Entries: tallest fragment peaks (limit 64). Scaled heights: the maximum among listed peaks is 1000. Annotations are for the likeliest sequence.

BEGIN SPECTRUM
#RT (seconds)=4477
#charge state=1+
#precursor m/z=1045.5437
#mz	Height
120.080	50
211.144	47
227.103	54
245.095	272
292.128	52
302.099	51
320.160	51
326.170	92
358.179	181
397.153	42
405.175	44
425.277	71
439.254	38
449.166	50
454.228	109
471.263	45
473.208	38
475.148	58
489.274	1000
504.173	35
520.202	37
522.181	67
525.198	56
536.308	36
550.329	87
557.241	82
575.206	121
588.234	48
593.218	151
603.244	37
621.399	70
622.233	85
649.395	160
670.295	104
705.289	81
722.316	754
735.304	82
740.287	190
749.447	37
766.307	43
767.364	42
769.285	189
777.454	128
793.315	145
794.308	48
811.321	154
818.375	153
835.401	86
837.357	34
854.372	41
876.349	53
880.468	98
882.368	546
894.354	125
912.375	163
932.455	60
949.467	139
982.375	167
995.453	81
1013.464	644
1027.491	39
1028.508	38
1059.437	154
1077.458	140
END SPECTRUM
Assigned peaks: 722.32 y6, 649.40 b6, 818.38 y7-NH3, 777.45 b7, 454.23 internal PEVQ, 880.47 b8, 326.17 internal PEV, 550.33 b5, 835.40 y7, 557.24 internal PEVQC, 705.29 y6-NH3, 621.40 a6, 932.46 y8, 120.08 immonium F, 211.14 b2, 397.15 y3, 1028.51 precursor-NH3, 439.25 internal LPEV, 536.31 internal PLPEV
Match: LPLPEVQCF
Confidence: 99%
Modified residues: none
Monoisotopic mass: 1044.5314 Da
Share of listed intensity explained: 27%
Backbone bonds with an ion: 7 of 8
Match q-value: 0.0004
Species: Homo sapiens
Neutral mass: 1044.536 Da

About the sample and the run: Species of origin: Homo sapiens. There was no protease digestion in this experiment. Data were collected on Q Exactive.